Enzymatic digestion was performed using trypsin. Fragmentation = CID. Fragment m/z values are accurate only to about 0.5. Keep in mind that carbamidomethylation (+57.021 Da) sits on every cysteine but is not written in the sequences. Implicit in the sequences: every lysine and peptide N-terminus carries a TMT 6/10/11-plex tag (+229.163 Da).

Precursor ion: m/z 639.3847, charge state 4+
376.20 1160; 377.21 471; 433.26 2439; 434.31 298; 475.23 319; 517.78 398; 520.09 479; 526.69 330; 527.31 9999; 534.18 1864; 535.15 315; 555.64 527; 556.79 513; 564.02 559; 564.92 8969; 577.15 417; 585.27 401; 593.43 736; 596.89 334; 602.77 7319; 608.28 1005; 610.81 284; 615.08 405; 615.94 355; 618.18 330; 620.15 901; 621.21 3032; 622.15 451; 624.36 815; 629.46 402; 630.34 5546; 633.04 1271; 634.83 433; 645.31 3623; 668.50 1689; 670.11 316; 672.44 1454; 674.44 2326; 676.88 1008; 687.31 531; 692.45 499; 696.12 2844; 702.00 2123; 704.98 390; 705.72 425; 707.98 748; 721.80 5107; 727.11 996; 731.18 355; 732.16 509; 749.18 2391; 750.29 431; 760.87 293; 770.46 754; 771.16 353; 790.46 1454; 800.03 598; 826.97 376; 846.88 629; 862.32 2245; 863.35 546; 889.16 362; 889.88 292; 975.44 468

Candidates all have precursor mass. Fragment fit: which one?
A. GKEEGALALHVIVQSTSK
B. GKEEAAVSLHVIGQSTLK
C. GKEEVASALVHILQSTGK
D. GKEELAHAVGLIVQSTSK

Answer C: GKEEVASALVHILQSTGK.

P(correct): 0.99
Peak identities:
  376.20 y1
  433.26 y2
  434.31 y2 13C
  527.31 b11+++
  534.18 y3
  535.15 y3 13C
  564.92 b12+++
  602.77 b13+++
  621.21 y4
  622.15 y4 13C
  645.31 b14+++
  672.44 b9++
  674.44 b15+++
  721.80 b10++
  727.11 b17+++
  749.18 y5
  750.29 y5 13C
  790.46 b11++
  826.97 y14++
  846.88 b12++
  862.32 y6
  863.35 y6 13C
  975.44 y7